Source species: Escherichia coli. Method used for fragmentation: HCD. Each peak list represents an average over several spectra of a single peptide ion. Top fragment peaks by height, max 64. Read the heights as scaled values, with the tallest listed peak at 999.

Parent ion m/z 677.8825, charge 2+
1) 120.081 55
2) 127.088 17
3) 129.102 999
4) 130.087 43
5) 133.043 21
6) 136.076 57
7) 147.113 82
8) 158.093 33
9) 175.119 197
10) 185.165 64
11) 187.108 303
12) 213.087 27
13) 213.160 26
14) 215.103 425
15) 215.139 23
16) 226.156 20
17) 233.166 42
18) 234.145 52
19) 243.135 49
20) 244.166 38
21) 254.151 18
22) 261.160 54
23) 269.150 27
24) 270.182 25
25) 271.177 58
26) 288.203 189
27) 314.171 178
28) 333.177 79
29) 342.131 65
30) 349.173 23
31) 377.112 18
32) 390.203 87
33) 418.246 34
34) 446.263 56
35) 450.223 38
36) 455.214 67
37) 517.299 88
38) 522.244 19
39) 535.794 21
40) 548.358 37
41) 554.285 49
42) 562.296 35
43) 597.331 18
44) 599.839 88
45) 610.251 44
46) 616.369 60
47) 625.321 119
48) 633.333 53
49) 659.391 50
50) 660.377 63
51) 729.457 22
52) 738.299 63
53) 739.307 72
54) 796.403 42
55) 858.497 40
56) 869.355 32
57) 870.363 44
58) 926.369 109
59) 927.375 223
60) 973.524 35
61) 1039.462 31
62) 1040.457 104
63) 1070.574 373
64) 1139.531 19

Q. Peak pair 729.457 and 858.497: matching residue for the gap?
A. The two peaks differ by 129.040; this matches glutamate (E), residue mass 129.043.

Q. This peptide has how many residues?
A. The peptide has 13 residues.

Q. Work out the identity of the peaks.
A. 129.102 a2 | 130.087 y1-NH3 | 147.113 y1 | 333.177 y3 | 342.131 PDE internal | 446.263 y4 | 455.214 PDEI internal | 517.299 y5 | 535.794 y10²⁺ | 554.285 PDEIV internal | 599.839 y11²⁺ | 616.369 y6 | 625.321 PDEIVA internal | 729.457 y7 | 858.497 y8 | 973.524 y9 | 1070.574 y10

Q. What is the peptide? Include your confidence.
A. GVKPDEIVAIGEK
Confidence in the match: almost certain, 99%
Other possibilities: none